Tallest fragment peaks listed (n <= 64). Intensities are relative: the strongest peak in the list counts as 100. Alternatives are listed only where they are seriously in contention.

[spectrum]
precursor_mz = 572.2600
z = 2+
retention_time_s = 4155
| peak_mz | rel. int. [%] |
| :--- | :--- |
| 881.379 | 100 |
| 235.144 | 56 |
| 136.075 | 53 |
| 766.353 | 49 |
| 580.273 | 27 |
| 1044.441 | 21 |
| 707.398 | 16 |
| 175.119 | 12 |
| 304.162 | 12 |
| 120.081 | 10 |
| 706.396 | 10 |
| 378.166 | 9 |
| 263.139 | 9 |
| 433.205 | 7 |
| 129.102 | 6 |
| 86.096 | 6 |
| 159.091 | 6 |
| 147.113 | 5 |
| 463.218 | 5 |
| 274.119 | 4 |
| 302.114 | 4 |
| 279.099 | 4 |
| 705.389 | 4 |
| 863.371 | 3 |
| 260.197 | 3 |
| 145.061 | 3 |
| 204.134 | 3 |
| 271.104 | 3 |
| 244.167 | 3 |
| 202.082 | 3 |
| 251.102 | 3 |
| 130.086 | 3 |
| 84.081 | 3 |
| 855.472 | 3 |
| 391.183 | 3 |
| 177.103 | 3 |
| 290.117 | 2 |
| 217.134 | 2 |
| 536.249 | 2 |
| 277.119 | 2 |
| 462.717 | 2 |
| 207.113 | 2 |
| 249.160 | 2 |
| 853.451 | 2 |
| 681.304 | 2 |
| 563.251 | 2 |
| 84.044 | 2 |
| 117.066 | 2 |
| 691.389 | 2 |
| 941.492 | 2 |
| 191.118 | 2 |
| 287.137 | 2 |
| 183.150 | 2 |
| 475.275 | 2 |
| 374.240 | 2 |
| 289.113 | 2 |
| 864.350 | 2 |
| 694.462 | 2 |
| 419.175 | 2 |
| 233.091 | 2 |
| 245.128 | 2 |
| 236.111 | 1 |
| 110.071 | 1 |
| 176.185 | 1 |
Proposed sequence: VYDWFEER
How sure: near certain
Not ruled out: none found
Precursor error: +1.9 ppm | Cleavages seen: 7 of 7 | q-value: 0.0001 | Stretches of unproven order: none
Peak annotations: 881.379 y6 | 235.144 a2 | 136.075 imm(Y) | 766.353 y5 | 580.273 y4 | 1044.441 y7 | 175.119 y1 | 304.162 y2 | 120.081 imm(F) | 378.166 b3 | 263.139 b2 | 433.205 y3 | 159.091 imm(W) | 274.119 internal DW-CO | 302.114 internal DW | 279.099 internal YD | 863.371 y6-H2O | 251.102 internal YD-CO | 277.119 internal FE | 563.251 p-H2O^2 | 84.044 imm(E-H2O) | 287.137 y2-NH3 | 864.350 y6-NH3 | 245.128 b2-H2O
Probably co-isolated: SGGSFPSFGLGK, 2+, precursor 570.79. Ions: 145.061 b2 | 147.113 y1 | 202.082 b3 | 204.134 y2 | 289.113 b4 | 374.240 y4 | 705.389 y7

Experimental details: Taxonomy: Lathyrus oleraceus. Recorded for this sample: material: chloroplast membrane fraction; extract: sucrose gradient membrane fraction, in-gel tryptic digest. The digest was prepared with trypsin. For these measurements the instrument was Orbitrap Eclipse.